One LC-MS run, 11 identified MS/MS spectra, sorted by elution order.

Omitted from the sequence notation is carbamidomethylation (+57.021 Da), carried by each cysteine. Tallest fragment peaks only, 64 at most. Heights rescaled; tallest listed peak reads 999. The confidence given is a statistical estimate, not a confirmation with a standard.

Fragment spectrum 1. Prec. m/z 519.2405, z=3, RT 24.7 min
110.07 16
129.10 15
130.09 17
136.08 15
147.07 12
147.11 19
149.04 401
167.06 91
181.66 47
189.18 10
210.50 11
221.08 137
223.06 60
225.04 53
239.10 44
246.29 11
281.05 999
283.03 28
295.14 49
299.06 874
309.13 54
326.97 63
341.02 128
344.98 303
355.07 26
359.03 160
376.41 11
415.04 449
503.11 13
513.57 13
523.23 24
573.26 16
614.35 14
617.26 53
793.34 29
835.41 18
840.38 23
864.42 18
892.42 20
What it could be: {"RYCHVGTGNYNSK": "probable, 90%"}
PTMs: only the fixed ones; Calculated monoisotopic mass: 1554.6998 Da; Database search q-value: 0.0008; Protein match: Polyphosphate kinase (ppk, P9WHV9); Taxon: Mycobacterium tuberculosis
Matched peaks: 309.13 b4^2, 617.26 b4, 523.23 b9^2, 840.38 y8, 147.11 y1, 130.09 y1-NH3, 110.07 immonium H, 136.08 immonium Y, 129.10 y1-H2O

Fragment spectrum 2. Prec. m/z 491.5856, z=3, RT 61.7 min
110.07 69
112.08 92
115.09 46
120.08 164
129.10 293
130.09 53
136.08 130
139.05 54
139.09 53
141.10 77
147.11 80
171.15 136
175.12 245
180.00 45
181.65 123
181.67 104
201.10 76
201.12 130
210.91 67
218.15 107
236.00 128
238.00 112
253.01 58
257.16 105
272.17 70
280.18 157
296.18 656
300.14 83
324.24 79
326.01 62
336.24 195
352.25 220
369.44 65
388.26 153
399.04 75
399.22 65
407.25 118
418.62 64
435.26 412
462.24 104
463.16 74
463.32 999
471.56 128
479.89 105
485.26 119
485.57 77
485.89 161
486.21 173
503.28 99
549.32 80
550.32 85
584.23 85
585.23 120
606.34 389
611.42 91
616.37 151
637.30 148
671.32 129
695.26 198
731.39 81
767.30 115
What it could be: {"GKPMAADADLDGLAK": "probable, 90%"}
PTMs: none; Calculated monoisotopic mass: 1471.7341 Da; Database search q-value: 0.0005; Protein match: ATP-dependent zinc metalloprotease FtsH (ftsH, P9WQN3); Taxon: Mycobacterium tuberculosis
Matched peaks: 129.10 y1-H2O, 388.26 y4, 616.37 y6, 201.12 y2-NH3, 671.32 b7, 485.26 b5, 218.15 y2, 503.28 y5, 731.39 y7, 147.11 y1, 130.09 y1-NH3

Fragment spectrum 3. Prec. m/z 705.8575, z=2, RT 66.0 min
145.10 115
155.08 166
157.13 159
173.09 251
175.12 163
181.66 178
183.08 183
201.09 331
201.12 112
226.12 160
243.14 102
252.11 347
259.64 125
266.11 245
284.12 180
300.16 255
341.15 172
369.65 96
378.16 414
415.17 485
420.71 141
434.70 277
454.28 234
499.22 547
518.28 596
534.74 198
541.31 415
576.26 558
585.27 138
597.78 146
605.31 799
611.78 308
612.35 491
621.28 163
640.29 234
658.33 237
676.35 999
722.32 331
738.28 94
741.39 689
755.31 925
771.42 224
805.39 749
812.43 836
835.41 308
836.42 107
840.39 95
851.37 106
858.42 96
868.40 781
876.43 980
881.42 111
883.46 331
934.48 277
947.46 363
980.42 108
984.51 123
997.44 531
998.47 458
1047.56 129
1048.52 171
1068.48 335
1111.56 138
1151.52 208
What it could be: {"EAVLYLTGM(+15.99)NQR": "probable, 90%"}
PTMs: oxidation on M9; Calculated monoisotopic mass: 1409.6973 Da; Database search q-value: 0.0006; Protein match: Probable soluble pyridine nucleotide transhydrogenase (sthA, P9WHH5); Taxon: Mycobacterium tuberculosis
Matched peaks: 998.47 y8, 722.32 y6, 201.09 b2, 835.41 y7, 934.48 y8-CH4SO, 300.16 b3, 173.09 a2, 658.33 y6-CH4SO, 771.42 y7-CH4SO, 183.08 b2-H2O, 175.12 y1, 621.28 y5, 1111.56 y9, 1047.56 y9-CH4SO
Probably co-isolated: NHYPQDIEATAAEASPM(+15.99)VR (3+, m/z 706.00): 252.11 b2, 415.17 b3, 518.28 y4, 605.31 y5, 640.29 b5, 676.35 y6, 755.31 b6, 805.39 y7, 868.40 b7, 876.43 y8, 947.46 y9, 997.44 b8, 1068.48 b9

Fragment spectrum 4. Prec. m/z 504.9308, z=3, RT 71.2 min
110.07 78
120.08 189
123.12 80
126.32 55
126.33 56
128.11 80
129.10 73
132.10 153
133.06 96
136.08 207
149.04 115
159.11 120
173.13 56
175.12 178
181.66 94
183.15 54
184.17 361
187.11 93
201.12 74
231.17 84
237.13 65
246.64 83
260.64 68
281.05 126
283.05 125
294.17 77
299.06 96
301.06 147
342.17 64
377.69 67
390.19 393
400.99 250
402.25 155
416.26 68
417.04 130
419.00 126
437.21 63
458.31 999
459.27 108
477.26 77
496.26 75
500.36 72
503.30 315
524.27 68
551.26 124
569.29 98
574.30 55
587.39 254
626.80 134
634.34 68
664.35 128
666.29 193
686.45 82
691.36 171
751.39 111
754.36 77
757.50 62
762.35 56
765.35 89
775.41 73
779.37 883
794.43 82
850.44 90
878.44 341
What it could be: {"VHMVGIGGAGMSGIAR": "probable, 90%"}
PTMs: none; Calculated monoisotopic mass: 1511.7701 Da; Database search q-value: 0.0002; Protein match: UDP-N-acetylmuramate--L-alanine ligase (murC, P9WJL7); Taxon: Mycobacterium tuberculosis
Matched peaks: 503.30 y5, 175.12 y1, 691.36 y7, 751.39 b8, 110.07 immonium H, 416.26 y4, 524.27 b5, 634.34 y6, 237.13 b2

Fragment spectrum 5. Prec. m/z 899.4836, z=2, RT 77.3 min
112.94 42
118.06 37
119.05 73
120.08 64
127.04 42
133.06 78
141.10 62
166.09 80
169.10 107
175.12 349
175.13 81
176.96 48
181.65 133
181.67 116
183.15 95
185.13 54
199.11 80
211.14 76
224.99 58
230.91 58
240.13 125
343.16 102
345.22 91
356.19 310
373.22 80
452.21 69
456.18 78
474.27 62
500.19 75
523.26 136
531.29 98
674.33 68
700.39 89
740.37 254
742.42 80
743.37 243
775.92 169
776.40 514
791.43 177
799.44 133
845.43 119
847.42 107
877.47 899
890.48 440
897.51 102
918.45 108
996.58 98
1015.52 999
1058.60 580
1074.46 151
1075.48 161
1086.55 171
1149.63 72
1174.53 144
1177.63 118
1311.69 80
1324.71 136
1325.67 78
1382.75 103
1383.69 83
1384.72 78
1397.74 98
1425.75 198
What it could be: {"(+42.01)-SAPTANRPAIGVFTPTR": "probable, 90%"}
PTMs: acetylation on the N-terminus; Calculated monoisotopic mass: 1796.9533 Da; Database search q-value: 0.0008; Protein match: Probable succinate dehydrogenase [membrane anchor subunit] (Succinic dehydrogenase) (Rv0249c, O53671); Taxon: Mycobacterium tuberculosis
Matched peaks: 1058.60 y10, 890.48 precursor-H2O^2, 175.12 y1, 356.19 y3-NH3, 740.37 b7, 1425.75 b14, 1324.71 b13, 799.44 y15^2, 1177.63 b12, 1382.75 y13-NH3, 1397.74 a14, 700.39 y13^2, 373.22 y3, 1149.63 a12, 452.21 b5-H2O, 120.08 immonium F, 474.27 y4
Probably co-isolated: SSPASSPELTPALEATAAPAAPSGASTTR (3+, m/z 899.45): 343.16 b4, 847.42 y9, 1015.52 y11, 1086.55 y12

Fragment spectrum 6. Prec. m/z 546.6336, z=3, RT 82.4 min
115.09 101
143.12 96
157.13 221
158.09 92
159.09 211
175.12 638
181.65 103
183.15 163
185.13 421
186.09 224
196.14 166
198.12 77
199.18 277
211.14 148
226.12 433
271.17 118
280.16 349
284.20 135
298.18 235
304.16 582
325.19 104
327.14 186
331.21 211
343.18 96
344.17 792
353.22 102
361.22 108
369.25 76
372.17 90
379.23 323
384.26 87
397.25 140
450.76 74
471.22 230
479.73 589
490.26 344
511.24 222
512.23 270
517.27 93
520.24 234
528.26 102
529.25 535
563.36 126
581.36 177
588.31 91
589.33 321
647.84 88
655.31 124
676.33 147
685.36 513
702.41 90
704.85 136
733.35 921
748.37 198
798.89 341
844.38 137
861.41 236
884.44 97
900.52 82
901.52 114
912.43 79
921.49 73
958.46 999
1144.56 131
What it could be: {"IAVPLSVPQGGVTDER": "secure, 99%"}
PTMs: none; Calculated monoisotopic mass: 1636.8784 Da; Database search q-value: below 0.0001; Protein match: Long-chain-fatty-acid--AMP ligase FadD28 (fadD28, P9WQ59); Taxon: Mycobacterium tuberculosis
Matched peaks: 958.46 y9, 733.35 y7, 175.12 y1, 479.73 y9^2, 304.16 y2, 226.12 internal-PQ, 185.13 b2, 280.16 internal-PLS-H2O, 861.41 y8, 298.18 internal-PLS, 520.24 y4, 471.22 y9-NH3^2, 186.09 internal-QG, 157.13 a2, 581.36 b6, 183.15 internal-PL-CO, 211.14 internal-PL, 676.33 y6, 397.25 internal-VPLS, 844.38 y8-NH3, 284.20 b3, 1144.56 y11, 563.36 b6-H2O, 325.19 internal-VPQ, 158.09 y1-NH3, 198.12 internal-PQ-CO

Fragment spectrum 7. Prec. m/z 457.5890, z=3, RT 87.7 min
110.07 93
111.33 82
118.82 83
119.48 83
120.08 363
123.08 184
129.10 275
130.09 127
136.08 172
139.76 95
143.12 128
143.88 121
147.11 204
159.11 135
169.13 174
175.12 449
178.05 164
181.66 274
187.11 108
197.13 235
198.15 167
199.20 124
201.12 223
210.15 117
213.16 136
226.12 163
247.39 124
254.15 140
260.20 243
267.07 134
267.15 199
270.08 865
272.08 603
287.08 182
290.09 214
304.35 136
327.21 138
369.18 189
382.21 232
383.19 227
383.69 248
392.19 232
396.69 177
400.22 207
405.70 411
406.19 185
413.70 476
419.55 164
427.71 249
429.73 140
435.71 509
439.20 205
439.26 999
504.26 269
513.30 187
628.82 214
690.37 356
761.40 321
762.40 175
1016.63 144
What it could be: {"QGLTLPASVDLEK": "secure, 98%"}
PTMs: none; Calculated monoisotopic mass: 1369.7453 Da; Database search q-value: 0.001; Protein match: Uncharacterized protein Rv0814c (sseC2, P0CG95); Taxon: Mycobacterium tuberculosis
Matched peaks: 690.37 y6, 761.40 y7, 129.10 y1-H2O, 504.26 y4, 382.21 b4-H2O, 383.19 b4-NH3, 400.22 b4, 147.11 y1, 513.30 b5, 429.73 y8^2, 130.09 y1-NH3

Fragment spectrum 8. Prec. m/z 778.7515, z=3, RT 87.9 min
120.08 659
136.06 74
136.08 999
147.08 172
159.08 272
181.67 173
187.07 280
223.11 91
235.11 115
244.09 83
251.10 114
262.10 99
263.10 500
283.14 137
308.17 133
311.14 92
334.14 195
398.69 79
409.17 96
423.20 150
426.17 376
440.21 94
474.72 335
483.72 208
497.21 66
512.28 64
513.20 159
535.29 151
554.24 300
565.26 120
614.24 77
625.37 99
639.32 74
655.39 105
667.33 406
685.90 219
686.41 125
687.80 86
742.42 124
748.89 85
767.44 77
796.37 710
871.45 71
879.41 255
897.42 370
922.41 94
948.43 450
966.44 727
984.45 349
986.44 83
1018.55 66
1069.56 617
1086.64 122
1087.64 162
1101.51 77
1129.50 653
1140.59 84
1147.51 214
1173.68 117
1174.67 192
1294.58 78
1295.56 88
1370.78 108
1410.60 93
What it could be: {"IAAAAGAVAAVAEQAPTESPAAAAVR": "probable, 90%"}
PTMs: none; Calculated monoisotopic mass: 2333.2339 Da; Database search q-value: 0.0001; Protein match: Protein PafC (pafC, P9WIL9); Taxon: Mycobacterium tuberculosis
Matched peaks: 1069.56 y11, 535.29 y11^2, 742.42 y8, 655.39 y7, 625.37 b8, 1140.59 y12, 767.44 b10, 871.45 y9
Probably co-isolated: AVHDMLETSYFDAG (2+, m/z 778.34): 147.08 y2, 262.10 y3, 308.17 b3, 409.17 y4, 423.20 b4, 554.24 b5, 667.33 b6, 796.37 b7, 897.42 b8, 984.45 b9, 1147.51 b10, 1294.58 b11

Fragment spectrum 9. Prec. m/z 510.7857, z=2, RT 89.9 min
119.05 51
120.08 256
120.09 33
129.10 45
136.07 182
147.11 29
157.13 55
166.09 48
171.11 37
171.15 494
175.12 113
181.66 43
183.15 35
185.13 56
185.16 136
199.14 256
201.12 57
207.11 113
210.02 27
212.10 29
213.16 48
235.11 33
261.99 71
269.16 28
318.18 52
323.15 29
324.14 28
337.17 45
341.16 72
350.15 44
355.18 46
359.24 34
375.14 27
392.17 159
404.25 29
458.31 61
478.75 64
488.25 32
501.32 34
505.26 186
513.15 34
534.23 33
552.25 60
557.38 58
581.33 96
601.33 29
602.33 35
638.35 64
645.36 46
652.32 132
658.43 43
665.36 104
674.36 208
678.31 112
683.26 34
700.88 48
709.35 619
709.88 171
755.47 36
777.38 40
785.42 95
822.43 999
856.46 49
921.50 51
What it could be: {"VVLGFLGCR": "secure, 99%"}
PTMs: only the fixed ones; Calculated monoisotopic mass: 1019.5586 Da; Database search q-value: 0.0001; Protein match: Putative diacyglycerol O-acyltransferase Rv2285 (Rv2285, P9WKB5); Taxon: Mycobacterium tuberculosis
Matched peaks: 822.43 y7, 709.35 y6, 171.15 a2, 120.08 immonium F, 199.14 b2, 505.26 y4, 392.17 y3, 185.16 internal-VL-CO, 652.32 y5, 175.12 y1, 318.18 internal-LGF, 921.50 y8, 213.16 internal-VL, 355.18 y6^2, 171.11 internal-LG, 375.14 y3-NH3
Probably co-isolated: YAFSFSGLK (2+, m/z 510.26): 147.11 y1, 235.11 b2, 404.25 y4, 638.35 y6, 785.42 y7, 856.46 y8

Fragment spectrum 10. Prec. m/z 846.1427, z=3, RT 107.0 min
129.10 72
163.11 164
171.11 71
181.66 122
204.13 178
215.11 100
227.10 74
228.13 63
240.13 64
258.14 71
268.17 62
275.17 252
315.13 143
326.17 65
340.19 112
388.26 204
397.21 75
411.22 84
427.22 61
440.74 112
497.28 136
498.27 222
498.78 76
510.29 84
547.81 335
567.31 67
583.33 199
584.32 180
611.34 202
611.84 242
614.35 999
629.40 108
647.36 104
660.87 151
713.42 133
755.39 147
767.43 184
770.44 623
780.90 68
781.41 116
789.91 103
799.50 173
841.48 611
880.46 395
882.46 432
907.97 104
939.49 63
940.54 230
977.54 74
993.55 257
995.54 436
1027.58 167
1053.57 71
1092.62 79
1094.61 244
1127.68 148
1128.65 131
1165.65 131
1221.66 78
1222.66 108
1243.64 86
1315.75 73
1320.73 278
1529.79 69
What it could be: {"ARGDIAPGAAIVESTGGTLGLGLALAGK": "probable, 90%"}
PTMs: none; Calculated monoisotopic mass: 2535.4021 Da; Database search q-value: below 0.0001; Protein match: S-sulfocysteine synthase (cysK2, Q79FV4); Taxon: Mycobacterium tuberculosis
Matched peaks: 880.46 b10, 993.55 b11, 275.17 y3, 388.26 y4, 584.32 b6, 204.13 y2, 799.50 y9, 1127.68 y13, 497.28 b11^2, 440.74 b10^2, 629.40 y7, 1222.66 b13 iso1, 1092.62 b12, 1221.66 b13, 397.21 internal-DIAP, 1315.75 y15, 129.10 y1-H2O, 258.14 y3-NH3, 228.13 internal-GLG

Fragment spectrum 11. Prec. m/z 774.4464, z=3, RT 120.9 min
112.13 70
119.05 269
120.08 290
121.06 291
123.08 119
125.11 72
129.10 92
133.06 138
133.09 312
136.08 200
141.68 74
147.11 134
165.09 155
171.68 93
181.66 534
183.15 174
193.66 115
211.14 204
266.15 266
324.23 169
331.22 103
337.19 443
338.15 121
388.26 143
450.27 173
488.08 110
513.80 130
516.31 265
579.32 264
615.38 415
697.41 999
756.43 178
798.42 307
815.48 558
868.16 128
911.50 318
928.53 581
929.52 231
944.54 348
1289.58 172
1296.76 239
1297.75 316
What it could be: {"LLFNQAGALPPAALESLVQQLK": "probable, 90%"}
PTMs: none; Calculated monoisotopic mass: 2320.3155 Da; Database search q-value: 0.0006; Protein match: Thioredoxin (trxB1, L7N664); Taxon: Mycobacterium tuberculosis
Matched peaks: 697.41 y13^2, 928.53 b9, 337.19 internal-PPAA, 615.38 y5, 944.54 y8, 911.50 b9-NH3, 798.42 b8-NH3, 120.08 immonium F, 266.15 internal-PPA, 516.31 y4, 579.32 internal-PPAALE, 1296.76 y12, 211.14 internal-LP, 183.15 internal-LP-CO, 450.27 internal-PPAAL, 388.26 y3, 147.11 y1, 129.10 y1-H2O

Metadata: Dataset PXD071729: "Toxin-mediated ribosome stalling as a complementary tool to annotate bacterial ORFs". The material is from Mycobacterium tuberculosis H37Rv. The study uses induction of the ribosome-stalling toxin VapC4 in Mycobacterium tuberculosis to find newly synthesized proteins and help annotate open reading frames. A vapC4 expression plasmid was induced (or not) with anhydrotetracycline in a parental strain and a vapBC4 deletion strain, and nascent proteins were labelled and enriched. The proteins underwent trypsin digestion. The spectra were recorded on Orbitrap Eclipse.